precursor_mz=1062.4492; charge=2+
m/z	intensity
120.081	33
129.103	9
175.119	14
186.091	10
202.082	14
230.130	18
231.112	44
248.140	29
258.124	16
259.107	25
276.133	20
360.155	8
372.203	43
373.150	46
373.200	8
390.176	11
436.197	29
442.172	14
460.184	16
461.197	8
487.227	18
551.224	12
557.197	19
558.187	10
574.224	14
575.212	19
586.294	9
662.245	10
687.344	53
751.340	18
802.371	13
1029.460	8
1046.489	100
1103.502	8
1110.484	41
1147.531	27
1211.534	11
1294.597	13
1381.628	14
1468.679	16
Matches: {"QFNSDSSFTPFDTVN[+0.9840]NM[+15.9949]R": "90%"}
Modifications: deamidation on N15 and oxidation on M17; Elemental formula: C90H130N24O34S; Error: -3.0 ppm; Backbone bonds with an ion: 8 of 17; Protein: chitinase (AFUA_3G07160, A4D9F7)
Fragment ions: 120.081 immonium F | 175.119 y1 | 202.082 internal NS | 248.140 a2 | 258.124 b2-18 | 259.107 b2-17 | 276.133 b2 | 360.155 internal PFD | 373.150 b3-17 | 390.176 b3 | 436.197 y3 | 460.184 b4-17 | 487.227 y4-64 | 551.224 y4 | 574.224 b5-18 | 575.212 b5-17 | 586.294 y5-64 | 662.245 b6-17 | 687.344 y6-64 | 751.340 y6 | 802.371 y7-64 | 1046.489 y9-64 | 1110.484 y9 | 1147.531 y10-64 | 1211.534 y10 | 1294.597 y11-64 | 1381.628 y12-64

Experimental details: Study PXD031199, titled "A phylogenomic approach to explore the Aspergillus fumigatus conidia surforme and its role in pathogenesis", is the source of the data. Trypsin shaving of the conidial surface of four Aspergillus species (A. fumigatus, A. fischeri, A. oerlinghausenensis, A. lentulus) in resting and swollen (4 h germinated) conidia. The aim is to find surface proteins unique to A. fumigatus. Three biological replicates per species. Recorded for this sample: material: conidial surface peptides (trypsin shaving); medium: potato dextrose agar. The digest was prepared with trypsin. Source instrument: Q Exactive HF.